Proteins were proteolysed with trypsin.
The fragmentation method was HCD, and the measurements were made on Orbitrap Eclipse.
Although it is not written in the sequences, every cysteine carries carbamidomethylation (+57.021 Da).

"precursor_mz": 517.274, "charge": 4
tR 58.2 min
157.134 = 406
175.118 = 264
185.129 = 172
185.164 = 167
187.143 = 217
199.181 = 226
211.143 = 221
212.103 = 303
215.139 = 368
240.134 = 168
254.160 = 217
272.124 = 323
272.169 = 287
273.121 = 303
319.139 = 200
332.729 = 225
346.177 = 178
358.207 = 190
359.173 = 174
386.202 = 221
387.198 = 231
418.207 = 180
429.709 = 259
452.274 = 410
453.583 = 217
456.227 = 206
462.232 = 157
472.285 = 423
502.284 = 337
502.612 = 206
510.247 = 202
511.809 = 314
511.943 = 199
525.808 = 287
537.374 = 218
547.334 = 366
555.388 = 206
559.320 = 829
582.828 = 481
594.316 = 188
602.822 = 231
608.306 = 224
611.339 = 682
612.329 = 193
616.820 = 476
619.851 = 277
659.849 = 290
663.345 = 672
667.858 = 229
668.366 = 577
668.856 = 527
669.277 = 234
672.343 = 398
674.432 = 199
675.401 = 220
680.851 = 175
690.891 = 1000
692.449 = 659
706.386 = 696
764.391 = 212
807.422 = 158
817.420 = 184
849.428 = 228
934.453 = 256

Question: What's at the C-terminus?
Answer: Arginine, written R.

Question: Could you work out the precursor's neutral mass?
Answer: 2065.067 Da = 4 × (m/z − 1.00728).

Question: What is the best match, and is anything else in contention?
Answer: QKENADPRPPVQFSSLPR (0.99)

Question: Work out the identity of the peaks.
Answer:
175.118,y1
272.169,y2
472.285,y4
559.320,y5
706.386,y6
690.891,y12++
386.202,b3
346.177,b9+++
616.820,b11++
680.851,b12++
254.160,y2-H2O
817.420,y7-NH3
240.134,b2-NH3
669.277,b6-NH3
510.247,b9-NH3++
608.306,b11-NH3++
672.343,b12-NH3++
358.207,a3
462.232,internal VQFS
547.334,internal PRPPV

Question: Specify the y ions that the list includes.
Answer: y1, y2, y4, y5, y6 and y12.

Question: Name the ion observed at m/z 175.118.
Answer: The peak at m/z 175.118 is assigned to y1, which represents the last residue (R), charge 1+.

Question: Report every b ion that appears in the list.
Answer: b3, b9, b11 and b12.